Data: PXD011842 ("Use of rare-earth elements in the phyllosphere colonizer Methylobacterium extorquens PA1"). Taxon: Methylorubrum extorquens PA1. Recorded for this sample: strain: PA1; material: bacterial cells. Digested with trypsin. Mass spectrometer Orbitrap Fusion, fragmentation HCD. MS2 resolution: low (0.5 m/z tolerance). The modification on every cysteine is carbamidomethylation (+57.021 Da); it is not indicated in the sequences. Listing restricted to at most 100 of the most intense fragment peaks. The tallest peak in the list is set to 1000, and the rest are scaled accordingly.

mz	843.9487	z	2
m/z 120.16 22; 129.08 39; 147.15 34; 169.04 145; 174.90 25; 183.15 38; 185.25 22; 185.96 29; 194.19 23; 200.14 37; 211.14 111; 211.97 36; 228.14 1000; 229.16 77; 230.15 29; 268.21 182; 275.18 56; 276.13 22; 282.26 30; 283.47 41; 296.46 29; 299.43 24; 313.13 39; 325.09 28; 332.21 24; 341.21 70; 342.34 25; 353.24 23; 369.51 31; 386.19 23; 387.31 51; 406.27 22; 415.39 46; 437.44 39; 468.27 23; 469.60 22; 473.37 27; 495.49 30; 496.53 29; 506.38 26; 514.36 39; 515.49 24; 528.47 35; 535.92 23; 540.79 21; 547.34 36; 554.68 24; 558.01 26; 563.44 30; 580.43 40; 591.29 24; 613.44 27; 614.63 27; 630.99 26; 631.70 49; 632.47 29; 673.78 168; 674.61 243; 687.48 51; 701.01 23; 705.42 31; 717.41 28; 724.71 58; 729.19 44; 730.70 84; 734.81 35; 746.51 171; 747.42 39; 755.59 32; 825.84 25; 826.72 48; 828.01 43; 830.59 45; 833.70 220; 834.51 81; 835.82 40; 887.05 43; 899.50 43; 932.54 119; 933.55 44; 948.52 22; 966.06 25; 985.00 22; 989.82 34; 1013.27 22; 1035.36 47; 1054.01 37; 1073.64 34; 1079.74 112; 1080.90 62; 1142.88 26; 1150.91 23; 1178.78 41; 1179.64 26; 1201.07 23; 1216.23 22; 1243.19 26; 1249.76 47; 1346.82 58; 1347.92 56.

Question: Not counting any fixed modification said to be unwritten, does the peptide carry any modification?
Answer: No reportable modification.

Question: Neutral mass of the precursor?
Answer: First m/z − 1.00728, then × 2: 1685.883 Da.

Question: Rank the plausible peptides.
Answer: LNIPAVFVSGGPMEAGK (0.99)

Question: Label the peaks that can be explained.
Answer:
| m/z | ion |
|---|---|
| 147.15 | y1 |
| 275.18 | y3 |
| 746.51 | y8 |
| 833.70 | y9 |
| 932.54 | y10 |
| 1079.74 | y11 |
| 1178.78 | y12 |
| 1249.76 | y13 |
| 1346.82 | y14 |
| 673.78 | y14++ |
| 730.70 | y15++ |
| 228.14 | b2 |
| 341.21 | b3 |
| 755.59 | b7 |
| 387.31 | y4-NH3 |
| 211.14 | b2-NH3 |
| 580.43 | a6 |
| 120.16 | immonium F |
| 747.42 | y8 13C |
| 834.51 | y9 13C |
| 933.55 | y10 13C |
| 1080.90 | y11 13C |
| 1179.64 | y12 13C |
| 1347.92 | y14 13C |

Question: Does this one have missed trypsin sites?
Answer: None present.